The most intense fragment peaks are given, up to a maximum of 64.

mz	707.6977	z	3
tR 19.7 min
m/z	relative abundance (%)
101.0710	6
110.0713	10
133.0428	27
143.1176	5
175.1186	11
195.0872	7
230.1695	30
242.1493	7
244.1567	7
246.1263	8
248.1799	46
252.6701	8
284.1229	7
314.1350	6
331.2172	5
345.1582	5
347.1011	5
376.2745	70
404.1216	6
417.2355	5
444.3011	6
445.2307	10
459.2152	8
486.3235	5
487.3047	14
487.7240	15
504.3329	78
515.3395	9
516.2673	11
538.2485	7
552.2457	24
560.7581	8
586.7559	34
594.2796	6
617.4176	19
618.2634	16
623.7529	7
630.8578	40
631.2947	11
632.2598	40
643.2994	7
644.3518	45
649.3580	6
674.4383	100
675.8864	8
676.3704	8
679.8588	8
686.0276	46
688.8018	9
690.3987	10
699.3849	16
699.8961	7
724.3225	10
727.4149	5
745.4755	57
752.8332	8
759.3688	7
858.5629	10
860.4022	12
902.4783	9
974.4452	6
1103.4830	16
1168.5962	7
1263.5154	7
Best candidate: HGHIADTQGGEC(+57.02)LAGLQK(+229.16) - high, 99%
Mods: carbamidomethylation on C12 and a TMT 6/10/11-plex tag on K18; Calculated monoisotopic mass: 2120.0636 Da; Share of listed intensity explained: 63%; Bond coverage: 14 of 17; Organism: Oceanidesulfovibrio marinus; Measured neutral mass: 2120.071 Da; Order taken from the database: H1-G2, H3-I4, T7-Q8
Ion assignments: Imm-Q at 101.0710, Imm-H at 110.0713, Imm-C(cam) at 133.0428, b2 at 195.0872, tag ion at 230.1695, int(LQ) at 242.1493, y2-17^2 at 244.1567, y2^2 at 252.6701, b3-18 at 314.1350, int(C(+57.02)LA) at 345.1582, int(GEC(+57.02)) at 347.1011, y1 at 376.2745, int(GGEC(+57.02)) at 404.1216, a4 at 417.2355, b4 at 445.2307, b9^2 at 459.2152, y2-18 at 486.3235, y2-17 at 487.3047, b10^2 at 487.7240, y2 at 504.3329, b5 at 516.2673, b11^2 at 552.2457, y3 at 617.4176, b12-17^2 at 623.7529, b6 at 631.2947, b12^2 at 632.2598, y4 at 674.4383, b13^2 at 688.8018, b14^2 at 724.3225, y5 at 745.4755, b15^2 at 752.8332, y6 at 858.5629, b8 at 860.4022, b10 at 974.4452, b11 at 1103.4830, b12 at 1263.5154

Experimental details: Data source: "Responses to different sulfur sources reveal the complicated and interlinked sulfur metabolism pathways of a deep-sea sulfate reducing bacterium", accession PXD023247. Biological source: Oceanidesulfovibrio marinus. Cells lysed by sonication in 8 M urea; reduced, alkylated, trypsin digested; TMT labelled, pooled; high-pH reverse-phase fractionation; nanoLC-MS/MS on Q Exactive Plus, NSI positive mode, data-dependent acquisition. The proteins underwent trypsin digestion. Precursors were fragmented using HCD; instrument: Q Exactive Plus.